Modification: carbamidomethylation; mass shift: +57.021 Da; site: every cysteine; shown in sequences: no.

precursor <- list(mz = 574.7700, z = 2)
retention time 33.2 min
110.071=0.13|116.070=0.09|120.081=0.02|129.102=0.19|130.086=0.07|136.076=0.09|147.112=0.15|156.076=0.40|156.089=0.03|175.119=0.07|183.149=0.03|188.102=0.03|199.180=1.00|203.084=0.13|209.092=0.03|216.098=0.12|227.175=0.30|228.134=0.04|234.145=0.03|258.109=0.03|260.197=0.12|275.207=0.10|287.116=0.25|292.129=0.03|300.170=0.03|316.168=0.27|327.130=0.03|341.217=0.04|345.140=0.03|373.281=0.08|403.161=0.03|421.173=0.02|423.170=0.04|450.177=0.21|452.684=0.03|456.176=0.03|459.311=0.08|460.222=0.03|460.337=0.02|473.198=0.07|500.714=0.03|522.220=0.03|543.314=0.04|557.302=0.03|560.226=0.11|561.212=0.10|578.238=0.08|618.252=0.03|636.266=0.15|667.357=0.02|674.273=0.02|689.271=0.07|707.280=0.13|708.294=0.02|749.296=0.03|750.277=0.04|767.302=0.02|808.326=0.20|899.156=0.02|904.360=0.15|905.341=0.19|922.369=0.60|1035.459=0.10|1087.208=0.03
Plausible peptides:
* IINTEQYMH (very high)
Chemical formula: C50H77N13O16S; Precursor mass error: -6.7 ppm; Bond coverage: 8 of 8; Species: Homo sapiens; Precursor neutral mass: 1147.525 Da; Order not shown by the fragments: none
Fragment matches: 110.071 is imm H, 136.076 is imm Y, 156.076 is y1, 188.102 is NT-CO internal, 199.180 is a2, 216.098 is NT internal, 227.175 is b2, 228.134 is IN internal, 258.109 is EQ internal, 287.116 is y2, 292.129 is QY internal, 341.217 is b3, 345.140 is y5-H2O^2, 403.161 is EQY-H2O internal, 421.173 is EQY internal, 423.170 is QYM internal, 450.177 is y3, 452.684 is y7-H2O^2, 473.198 is NTEQ internal, 522.220 is TEQY internal, 560.226 is y4-H2O, 561.212 is y4-NH3, 578.238 is y4, 689.271 is y5-H2O, 707.280 is y5, 808.326 is y6, 904.360 is y7-H2O, 905.341 is y7-NH3, 922.369 is y7, 1035.459 is y8

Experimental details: Source species: Homo sapiens. Precursor fragmentation: HCD.